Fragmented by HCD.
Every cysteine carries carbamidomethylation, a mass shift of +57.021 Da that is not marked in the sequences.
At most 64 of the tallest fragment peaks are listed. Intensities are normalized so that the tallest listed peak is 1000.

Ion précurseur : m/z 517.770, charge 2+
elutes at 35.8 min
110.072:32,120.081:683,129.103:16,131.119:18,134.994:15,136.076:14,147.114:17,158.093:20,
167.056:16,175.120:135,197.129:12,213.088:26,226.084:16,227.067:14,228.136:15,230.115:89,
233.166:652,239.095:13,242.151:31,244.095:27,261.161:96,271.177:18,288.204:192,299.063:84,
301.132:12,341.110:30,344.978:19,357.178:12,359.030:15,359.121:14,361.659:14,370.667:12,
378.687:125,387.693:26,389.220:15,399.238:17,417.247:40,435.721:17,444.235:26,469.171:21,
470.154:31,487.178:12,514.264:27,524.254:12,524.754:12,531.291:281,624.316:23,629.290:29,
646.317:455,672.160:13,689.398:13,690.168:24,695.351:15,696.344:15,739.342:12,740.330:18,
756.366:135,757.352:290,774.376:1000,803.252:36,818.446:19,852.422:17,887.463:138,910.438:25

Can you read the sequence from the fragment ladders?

With m/z 517.770 and charge 2+, the precursor has a neutral mass of 1033.525 Da.

y series, C-terminal end first, starting from the mass of water plus a proton (19.018):
y1 175.120: +156.102 = R
y2 288.204: +113.084 = L/I
y3 417.247: +129.043 = E
y4 531.291: +114.044 = N
y5 646.317: +115.026 = D
y6 774.376: +128.059 = Q
y7 887.463: +113.087 = L/I
The gap from the last y ion to the whole peptide (MH+) is 147.07, which corresponds to F

Stepping through the b ions from the N-terminus, beginning from a proton (1.007):
b2 261.161: +260.154 = tentatively F + L/I, order unknown
b3 389.220: +128.059 = Q

Peptide match FLQDNELR; calc. mass 1033.519 Da. The mass differences alone cannot distinguish L from I.

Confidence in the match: 99%
Explained peaks: imm. F 120.081; y(1)-NH3 158.093; y(1) 175.120; a(2) 233.166; internal LQ 242.151; internal QD 244.095; b(2) 261.161; y(2)-NH3 271.177; y(2) 288.204; internal DNE-H2O 341.110; internal LQD 357.178; internal DNE 359.121; y(6)-H2O++ 378.687; y(6)++ 387.693; b(3) 389.220; y(3)-H2O 399.238; y(3) 417.247; y(7)-NH3++ 435.721; y(7)++ 444.235; internal QDNE 487.178; y(4)-NH3 514.264; y(4) 531.291; y(5)-NH3 629.290; y(5) 646.317; y(6)-H2O 756.366; y(6)-NH3 757.352; y(6) 774.376; y(7) 887.463